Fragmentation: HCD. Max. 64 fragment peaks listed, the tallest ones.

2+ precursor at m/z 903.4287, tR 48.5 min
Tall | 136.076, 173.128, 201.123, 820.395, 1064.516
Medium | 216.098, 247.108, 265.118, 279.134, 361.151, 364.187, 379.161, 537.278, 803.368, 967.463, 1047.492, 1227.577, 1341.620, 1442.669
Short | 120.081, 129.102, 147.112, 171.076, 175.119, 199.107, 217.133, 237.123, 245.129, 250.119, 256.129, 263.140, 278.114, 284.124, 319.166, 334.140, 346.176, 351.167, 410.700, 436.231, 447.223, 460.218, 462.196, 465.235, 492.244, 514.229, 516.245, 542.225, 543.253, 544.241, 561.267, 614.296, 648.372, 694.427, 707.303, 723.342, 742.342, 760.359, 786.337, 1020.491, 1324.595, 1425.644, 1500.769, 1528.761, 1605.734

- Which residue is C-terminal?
  The residue is arginine (R).

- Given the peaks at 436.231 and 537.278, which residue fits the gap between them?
  Spacing 101.047 -> threonine (T), residue mass 101.048.

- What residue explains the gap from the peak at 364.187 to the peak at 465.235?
  Peak-to-peak difference 101.048; matches threonine (T), residue mass 101.048.

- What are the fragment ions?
  imm. F 120.081, imm. Y 136.076, a2 173.128, y1 175.119, b2 201.123, int(TN) 216.098, int(PF-CO) 217.133, int(YT-CO) 237.123, int(PF) 245.129, int(YT-H2O) 247.108, int(NY-CO) 250.119, int(VY) 263.140, int(YT) 265.118, int(NY) 278.114, int(PGE) 284.124, b3-H2O 346.176, int(YTN-H2O) 361.151, b3 364.187, int(YTN) 379.161, y7²⁺ 410.700, y3 436.231, b4-H2O 447.223, b4 465.235, y4 537.278, int(YTNY) 542.225, b5-H2O 561.267, y10²⁺ 614.296, y6 723.342, b6 742.342, y13²⁺ 803.368, y7 820.395, y8 967.463, y9-NH3 1047.492, y9 1064.516, y10 1227.577, y11-NH3 1324.595, y11 1341.620, y12-NH3 1425.644, y12 1442.669, y13 1605.734

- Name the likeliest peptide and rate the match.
  TVYTNYPFPGETFNR
Assignment confidence: near certain, 99%
Next best: none found

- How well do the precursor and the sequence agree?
  The deviation from the calculated m/z of 903.4283 is +0.4 ppm.

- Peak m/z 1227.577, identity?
  At m/z 1227.577 the ion is y10, which denotes the last 10 residues (YPFPGETFNR), charge 1+.